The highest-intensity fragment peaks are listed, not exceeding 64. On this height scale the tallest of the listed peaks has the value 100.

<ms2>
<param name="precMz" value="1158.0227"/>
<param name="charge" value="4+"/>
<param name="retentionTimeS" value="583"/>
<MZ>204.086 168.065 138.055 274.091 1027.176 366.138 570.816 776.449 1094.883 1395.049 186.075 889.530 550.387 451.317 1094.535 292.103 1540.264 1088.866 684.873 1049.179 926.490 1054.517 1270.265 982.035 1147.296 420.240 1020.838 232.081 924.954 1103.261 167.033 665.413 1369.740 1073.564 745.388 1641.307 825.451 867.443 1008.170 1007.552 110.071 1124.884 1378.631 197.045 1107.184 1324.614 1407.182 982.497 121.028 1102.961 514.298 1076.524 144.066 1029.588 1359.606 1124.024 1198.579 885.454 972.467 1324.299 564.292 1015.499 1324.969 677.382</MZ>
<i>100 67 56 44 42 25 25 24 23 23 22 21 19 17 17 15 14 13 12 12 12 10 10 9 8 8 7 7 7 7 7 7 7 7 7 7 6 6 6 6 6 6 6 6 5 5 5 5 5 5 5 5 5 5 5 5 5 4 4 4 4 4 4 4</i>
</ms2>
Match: (tmtpro)-DGSIVIHNLDYSDN(HexNAc3Hex4NeuAc1)GTFTC(cam)DVK(tmtpro) as its M+2 isotope (confidence 90%)
PTMs: a TMTpro tag on the N-terminus, an N-glycan of composition HexNAc3Hex4NeuAc1 on N14, carbamidomethylation on C19 and a TMTpro tag on K22; Formula: C180[13C]14H306N34[15N]4O88S; Monoisotopic mass: 4626.0709 Da; Bonds covered: 14 of 21; Protein match: Myelin protein P0 (MPZ, P25189); Protein positions: 109-130; Protein's organism: Homo sapiens; Order not shown by the fragments: G2-S3, H7-N8, L9-D10, Y11-D13, N14-T16
Annotated peaks:
m/z 451.317: y1
m/z 550.387: y2
m/z 665.413: y3
m/z 825.451: y4
m/z 926.490: y5
m/z 1073.564: y6
m/z 420.240: b1
m/z 564.292: b3
m/z 677.382: b4
m/z 776.449: b5
m/z 889.530: b6
m/z 570.816: b8^2+
m/z 684.873: b10^2+
m/z 867.443: b13^2+
m/z 138.055: HexNAc fragment
m/z 144.066: HexNAc fragment
m/z 168.065: HexNAc-2H2O
m/z 186.075: HexNAc-H2O
m/z 204.086: HexNAc
m/z 274.091: NeuAc-H2O
m/z 292.103: NeuAc
m/z 366.138: HexHexNAc
m/z 1094.535: Y1^3+
m/z 1270.265: Y4^3+
m/z 1324.299: Y5^3+
m/z 1641.307: Y1^2+
m/z 110.071: imm. H

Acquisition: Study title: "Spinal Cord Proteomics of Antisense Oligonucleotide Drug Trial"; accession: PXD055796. The material is from Homo sapiens. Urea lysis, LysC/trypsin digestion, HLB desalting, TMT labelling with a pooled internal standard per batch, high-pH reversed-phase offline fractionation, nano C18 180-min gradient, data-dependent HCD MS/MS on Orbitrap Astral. Conditions of this sample: run type: fraction series; material: spinal cord tissue; extract: high-pH reversed-phase peptide fraction; fraction: 60. Cleavage enzyme: trypsin. Setup: Orbitrap Astral, HCD.